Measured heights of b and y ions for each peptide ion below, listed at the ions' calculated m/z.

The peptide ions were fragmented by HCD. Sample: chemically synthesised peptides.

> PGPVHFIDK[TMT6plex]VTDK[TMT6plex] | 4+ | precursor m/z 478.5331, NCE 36
    155.081|260 b2
    244.634|270 b5(2+)
    252.134|30 b3
    318.169|130 b6(2+)
    351.203|190 b4
    376.276|710 y1
    407.571|80 b9(3+)
    432.224|50 b8(2+)
    488.262|420 b5
    491.303|290 y2
    520.977|300 y9(3+)
    524.842|500 y5(2+)
    582.355|700 y6(2+)
    586.350|830 y11(3+)
    592.350|490 y3
    605.357|200 y12(3+)
    610.853|50 b9(2+)
    635.330|110 b6
    638.897|1000 y7(2+)
    691.419|190 y4
    712.432|740 y8(2+)
    780.961|210 y9(2+)
    830.495|70 y10(2+)

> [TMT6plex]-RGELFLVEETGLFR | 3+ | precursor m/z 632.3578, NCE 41
    175.119|520 y1
    193.639|50 b1(2+)
    222.150|40 b2(2+)
    286.671|790 b3(2+)
    322.187|140 y2
    343.213|360 b4(2+)
    386.271|70 b1
    416.748|1000 b5(2+)
    435.271|60 y3
    443.293|20 b2
    473.290|640 b6(2+)
    492.293|280 y4
    522.824|230 b7(2+)
    572.335|230 b3
    587.345|250 b8(2+)
    593.341|520 y5
    651.866|120 b9(2+)
    685.419|270 b4
    702.390|30 b10(2+)
    722.383|430 y6
    730.901|50 b11(2+)
    832.488|480 b5
    851.426|630 y7
    860.977|10 b13(2+)
    945.572|220 b6
    950.494|370 y8
    1044.640|40 b7
    1063.578|110 y9
    1173.683|20 b8
    1210.647|30 y10
    1323.731|10 y11
    1460.795|10 b11

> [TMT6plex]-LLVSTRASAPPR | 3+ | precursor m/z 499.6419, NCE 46
    175.119|1000 y1
    272.172|150 y2
    343.254|730 b1
    369.224|360 y3
    377.720|20 y7(2+)
    428.243|40 y8(2+)
    440.262|180 y4
    450.297|130 b6(2+)
    456.338|950 b2
    471.759|30 y9(2+)
    485.816|60 b7(2+)
    521.294|40 y10(2+)
    527.294|320 y5
    529.332|400 b8(2+)
    555.407|430 b3
    564.851|220 b9(2+)
    577.836|70 y11(2+)
    598.331|390 y6
    613.377|20 b10(2+)
    642.439|200 b4
    743.486|60 b5
    1057.657|20 b8

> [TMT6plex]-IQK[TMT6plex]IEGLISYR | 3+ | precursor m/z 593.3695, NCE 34
    175.119|764 y1
    338.182|90 y2
    343.254|719 b1
    414.789|371 b3(2+)
    425.214|79 y3
    471.331|382 b4(2+)
    535.852|663 b5(2+)
    538.298|67 y4
    564.363|371 b6(2+)
    620.905|1000 b7(2+)
    654.398|202 y9(2+)
    677.447|686 b8(2+)
    708.404|371 y6
    718.427|618 y10(2+)
    720.963|652 b9(2+)
    802.495|157 b10(2+)
    837.446|146 y7
    950.531|90 y8

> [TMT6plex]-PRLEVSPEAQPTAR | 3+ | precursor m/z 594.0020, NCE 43
    175.119|900 y1
    222.632|60 y4(2+)
    242.166|280 b2(2+)
    246.156|180 y2
    298.708|60 b3(2+)
    347.204|140 y3
    363.229|1000 b4(2+)
    412.763|150 b5(2+)
    435.227|60 y8(2+)
    444.257|980 y4
    456.279|420 b6(2+)
    483.324|70 b2
    504.806|110 b7(2+)
    569.327|850 b8(2+)
    572.315|190 y5
    596.408|20 b3
    604.845|230 b9(2+)
    643.352|620 y6
    668.875|140 b10(2+)
    725.451|260 b4
    772.395|290 y7
    803.444|70 b13(2+)
    824.519|80 b5
    869.448|400 y8
    911.551|140 b6
    956.480|130 y9
    1055.548|60 y10
    1137.646|110 b8
    1184.591|30 y11
    1208.684|40 b9
    1297.675|20 y12